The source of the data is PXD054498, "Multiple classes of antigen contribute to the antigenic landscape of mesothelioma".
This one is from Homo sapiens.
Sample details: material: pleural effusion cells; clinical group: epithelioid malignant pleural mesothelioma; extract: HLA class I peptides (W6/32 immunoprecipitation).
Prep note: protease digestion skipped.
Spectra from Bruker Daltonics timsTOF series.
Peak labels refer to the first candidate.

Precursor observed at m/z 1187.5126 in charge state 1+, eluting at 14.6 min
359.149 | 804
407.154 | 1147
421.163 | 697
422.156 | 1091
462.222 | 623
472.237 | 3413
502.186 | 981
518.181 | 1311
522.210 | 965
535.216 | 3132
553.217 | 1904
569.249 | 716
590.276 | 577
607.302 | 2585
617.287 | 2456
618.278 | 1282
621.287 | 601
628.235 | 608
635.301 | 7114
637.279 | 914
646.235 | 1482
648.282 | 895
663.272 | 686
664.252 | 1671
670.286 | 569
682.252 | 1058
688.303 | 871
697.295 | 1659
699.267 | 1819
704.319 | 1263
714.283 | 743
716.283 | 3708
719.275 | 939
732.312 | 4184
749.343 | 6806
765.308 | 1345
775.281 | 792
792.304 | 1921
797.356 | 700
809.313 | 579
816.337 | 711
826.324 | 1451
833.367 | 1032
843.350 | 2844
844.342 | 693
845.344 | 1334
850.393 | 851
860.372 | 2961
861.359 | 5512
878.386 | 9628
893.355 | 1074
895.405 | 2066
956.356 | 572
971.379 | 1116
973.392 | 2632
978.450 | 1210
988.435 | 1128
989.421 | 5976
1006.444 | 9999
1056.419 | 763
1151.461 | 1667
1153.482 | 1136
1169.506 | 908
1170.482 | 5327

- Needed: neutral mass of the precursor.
  1186.505 Da. Working: subtract the proton mass 1.00728 from the m/z, then multiply by 1.

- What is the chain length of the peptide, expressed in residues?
  Length: 9 residues.

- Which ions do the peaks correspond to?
  y4 at 553.217; y5 +Y at 716.283; y6 +Q at 844.342; y7 +E at 973.392; b4 at 472.237; b5 +Y at 635.301; b6 +N at 749.343; b7 +E at 878.386; b8 +Q at 1006.444; y3-H2O at 421.163; y4-H2O at 535.216; y6-H2O at 826.324; y7-NH3 at 956.356; y8-H2O at 1056.419; b5-H2O at 617.287; b5-NH3 at 618.278; b6-NH3 at 732.312; b7-H2O at 860.372; b7-NH3 at 861.359; b8-H2O at 988.435; b8-NH3 at 989.421; a5 at 607.302; a7 at 850.393; a8 at 978.450; prec-H2O at 1169.506; prec-NH3 at 1170.482; TEQ internal at 359.149; YNE internal at 407.154; TEQY internal at 522.210

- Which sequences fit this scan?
  1. LTEQYNEQY, 0.99

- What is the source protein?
  RNA-binding protein 4 (RBM4, Q9BWF3), residues 186 to 194.

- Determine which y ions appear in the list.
  y4, y5, y6 and y7.

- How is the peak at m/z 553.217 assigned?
  It is y4 at m/z 553.217: the last 4 residues (NEQY), charge 1+.

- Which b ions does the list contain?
  b4, b5, b6, b7 and b8.